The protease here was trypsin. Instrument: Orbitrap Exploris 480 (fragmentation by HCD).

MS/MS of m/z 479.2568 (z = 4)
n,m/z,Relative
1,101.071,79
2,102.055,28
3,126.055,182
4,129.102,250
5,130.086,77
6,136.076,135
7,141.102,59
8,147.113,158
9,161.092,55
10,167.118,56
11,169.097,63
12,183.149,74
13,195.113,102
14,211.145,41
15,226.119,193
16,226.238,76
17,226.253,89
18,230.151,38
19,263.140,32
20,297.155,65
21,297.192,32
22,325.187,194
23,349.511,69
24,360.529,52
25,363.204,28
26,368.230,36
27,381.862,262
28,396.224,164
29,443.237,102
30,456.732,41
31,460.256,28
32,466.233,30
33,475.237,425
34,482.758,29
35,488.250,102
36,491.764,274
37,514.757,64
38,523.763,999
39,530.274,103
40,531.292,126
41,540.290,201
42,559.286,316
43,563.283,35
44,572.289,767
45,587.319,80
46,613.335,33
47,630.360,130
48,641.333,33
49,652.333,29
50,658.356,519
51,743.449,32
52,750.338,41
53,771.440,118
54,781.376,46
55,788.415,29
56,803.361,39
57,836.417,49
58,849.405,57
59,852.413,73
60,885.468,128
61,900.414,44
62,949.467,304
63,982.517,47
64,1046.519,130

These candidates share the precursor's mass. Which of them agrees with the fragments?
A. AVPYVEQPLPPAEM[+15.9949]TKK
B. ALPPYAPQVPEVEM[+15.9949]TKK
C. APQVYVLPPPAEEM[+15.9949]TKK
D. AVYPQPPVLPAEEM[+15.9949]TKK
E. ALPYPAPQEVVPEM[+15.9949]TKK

Option C. Number of matched b and y ions: 2 for A, 3 for B, 17 for C, 7 for D and 3 for E.

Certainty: 99%
Peak labels: Q immonium at 101.071; E immonium at 102.055; y1-H2O at 129.102; y1-NH3 at 130.086; Y immonium at 136.076; a2 at 141.102; y1 at 147.113; internal PP-CO at 167.118; b2 at 169.097; internal LP-CO at 183.149; internal PP at 195.113; internal LP at 211.145; internal PQ at 226.119; internal TK at 230.151; internal VY at 263.140; b3 at 297.155; internal PQV at 325.187; y9^3 at 349.511; internal PPPA at 363.204; a4 at 368.230; y10^3 at 381.862; b4 at 396.224; y8-CH4SO^2 at 443.237; y8-H2O^2 at 466.233; y8^2 at 475.237; internal PQVY at 488.250; y9-CH4SO^2 at 491.764; y9-H2O^2 at 514.757; y9^2 at 523.763; a5 at 531.292; y10-CH4SO^2 at 540.290; b5 at 559.286; y10-H2O^2 at 563.283; y10^2 at 572.289; internal PQVYV at 587.319; a6 at 630.360; b6-NH3 at 641.333; y5 at 652.333; b6 at 658.356; a7 at 743.449; b7 at 771.440; y6 at 781.376; y7-CH4SO at 788.415; y7 at 852.413; y8-CH4SO at 885.468; y8 at 949.467; y9-CH4SO at 982.517; y9 at 1046.519